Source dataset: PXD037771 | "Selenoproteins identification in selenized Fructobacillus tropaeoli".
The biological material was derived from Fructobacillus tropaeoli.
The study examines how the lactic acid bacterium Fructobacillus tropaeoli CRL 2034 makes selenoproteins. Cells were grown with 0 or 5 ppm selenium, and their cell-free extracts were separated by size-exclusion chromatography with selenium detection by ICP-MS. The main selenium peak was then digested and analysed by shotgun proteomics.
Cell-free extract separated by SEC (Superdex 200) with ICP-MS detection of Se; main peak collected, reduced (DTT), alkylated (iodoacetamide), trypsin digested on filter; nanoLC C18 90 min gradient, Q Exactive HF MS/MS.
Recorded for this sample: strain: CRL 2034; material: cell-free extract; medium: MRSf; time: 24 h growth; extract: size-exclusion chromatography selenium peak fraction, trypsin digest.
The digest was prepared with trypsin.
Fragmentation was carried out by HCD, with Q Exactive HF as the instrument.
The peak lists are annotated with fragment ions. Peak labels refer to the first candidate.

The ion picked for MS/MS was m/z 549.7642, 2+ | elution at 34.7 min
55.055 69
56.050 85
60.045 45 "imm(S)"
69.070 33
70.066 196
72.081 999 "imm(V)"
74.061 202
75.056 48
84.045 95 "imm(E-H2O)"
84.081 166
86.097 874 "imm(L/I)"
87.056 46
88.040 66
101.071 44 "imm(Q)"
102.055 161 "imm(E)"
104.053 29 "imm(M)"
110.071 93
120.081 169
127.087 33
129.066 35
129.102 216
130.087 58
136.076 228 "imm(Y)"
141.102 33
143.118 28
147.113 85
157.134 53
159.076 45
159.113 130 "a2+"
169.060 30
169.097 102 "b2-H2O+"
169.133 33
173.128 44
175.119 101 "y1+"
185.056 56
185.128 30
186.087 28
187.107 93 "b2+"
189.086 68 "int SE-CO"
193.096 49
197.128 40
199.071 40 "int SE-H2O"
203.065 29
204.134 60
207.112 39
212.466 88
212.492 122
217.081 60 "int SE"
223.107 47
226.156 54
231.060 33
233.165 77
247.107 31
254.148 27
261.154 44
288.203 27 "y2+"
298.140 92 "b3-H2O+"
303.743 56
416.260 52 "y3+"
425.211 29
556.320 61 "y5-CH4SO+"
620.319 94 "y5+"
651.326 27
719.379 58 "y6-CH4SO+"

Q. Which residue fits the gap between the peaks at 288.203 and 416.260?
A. The two peaks differ by 128.057; this matches glutamine (Q), residue mass 128.059.

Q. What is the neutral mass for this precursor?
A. First m/z − 1.00728, then × 2: 1097.514 Da.

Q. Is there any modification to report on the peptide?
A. Yes. Present: oxidation on M6.

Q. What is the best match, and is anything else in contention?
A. VSEYGM(+15.99)QLR
Posterior probability: 99%

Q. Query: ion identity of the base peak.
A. Ion: imm(V). m/z: 72.081. Corresponds to the immonium ion of valine.